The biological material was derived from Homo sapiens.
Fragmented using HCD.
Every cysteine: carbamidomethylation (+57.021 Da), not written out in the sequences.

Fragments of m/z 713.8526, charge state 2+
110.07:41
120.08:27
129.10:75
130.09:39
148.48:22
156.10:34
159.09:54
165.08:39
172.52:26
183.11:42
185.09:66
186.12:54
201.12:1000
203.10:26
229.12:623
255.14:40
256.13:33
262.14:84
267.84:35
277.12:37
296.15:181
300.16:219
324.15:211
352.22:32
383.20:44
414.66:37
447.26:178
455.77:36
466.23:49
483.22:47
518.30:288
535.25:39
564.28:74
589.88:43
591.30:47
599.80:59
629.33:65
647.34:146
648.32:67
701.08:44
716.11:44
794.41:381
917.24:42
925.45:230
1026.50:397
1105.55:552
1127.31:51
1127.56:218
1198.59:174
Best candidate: DLATTMFEAGKDK
Assignment confidence: near certain
PTMs: none
Formula: C61H99N15O22S
Monoisotopic mass: 1425.6810 Da
Bond coverage: 9 of 12
Organism: Homo sapiens
Residues the ladder does not order: D1-L2, G10-K11, D12-K13
Peak identities:
m/z 120.08: immonium F
m/z 129.10: y1-H2O
m/z 130.09: y1-NH3
m/z 185.09: internal TT-H2O
m/z 186.12: internal GK
m/z 201.12: a2
m/z 203.10: internal TT
m/z 229.12: b2
m/z 262.14: y2
m/z 277.12: internal FE
m/z 300.16: b3
m/z 383.20: b4-H2O
m/z 447.26: y4
m/z 518.30: y5
m/z 564.28: y10^2
m/z 599.80: y11^2
m/z 629.33: y6-H2O
m/z 647.34: y6
m/z 794.41: y7
m/z 925.45: y8
m/z 1026.50: y9
m/z 1127.56: y10
m/z 1198.59: y11